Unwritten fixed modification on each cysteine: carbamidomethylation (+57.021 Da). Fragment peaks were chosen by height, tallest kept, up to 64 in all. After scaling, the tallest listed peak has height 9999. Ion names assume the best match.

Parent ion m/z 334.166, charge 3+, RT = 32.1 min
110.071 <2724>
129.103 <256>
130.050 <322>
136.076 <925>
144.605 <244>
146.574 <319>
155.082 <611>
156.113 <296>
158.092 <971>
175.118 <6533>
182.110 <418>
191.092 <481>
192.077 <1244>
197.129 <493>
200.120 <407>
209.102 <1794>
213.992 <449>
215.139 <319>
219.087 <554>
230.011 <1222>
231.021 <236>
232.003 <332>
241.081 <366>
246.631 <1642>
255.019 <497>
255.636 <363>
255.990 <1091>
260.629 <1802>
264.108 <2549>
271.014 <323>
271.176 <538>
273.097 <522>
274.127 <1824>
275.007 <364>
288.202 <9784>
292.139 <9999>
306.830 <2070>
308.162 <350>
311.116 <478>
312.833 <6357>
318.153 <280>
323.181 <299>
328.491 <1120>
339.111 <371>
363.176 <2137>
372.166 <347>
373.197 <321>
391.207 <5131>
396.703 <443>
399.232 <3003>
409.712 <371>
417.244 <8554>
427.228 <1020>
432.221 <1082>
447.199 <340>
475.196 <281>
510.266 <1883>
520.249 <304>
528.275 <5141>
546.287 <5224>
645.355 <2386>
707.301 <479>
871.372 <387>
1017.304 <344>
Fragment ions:
imm(H)	110.07
y2^2+	144.61
b2-CH4SO	155.08
y1-NH3	158.09
y1	175.12
y3-H2O^2+	200.12
int(AH)	209.10
y2-NH3	271.18
y2	288.20
b3-CH4SO	292.14
parent-CH4SO^3+	312.83
y5^2+	323.18
parent-NH3^3+	328.49
b4-CH4SO	391.21
y3-H2O	399.23
y3	417.24
y7^2+	427.23
b5-CH4SO	520.25
y4-H2O	528.28
y4	546.29
y5	645.36
Possible identities:
1. M(ox)AHVEELR	high, 99%
Theoretical neutral mass: 999.4808 Da
Intensity explained: 70%
Cleavages seen: 6 of 7
Source protein: Zinc finger C4H2 domain-containing protein (ZC4H2, Q9NQZ6)
Protein's organism: Homo sapiens
Observed mass: 999.476 Da

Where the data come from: Biological source: Homo sapiens. The peptides result from digestion with trypsin. Ion dissociation was performed by HCD.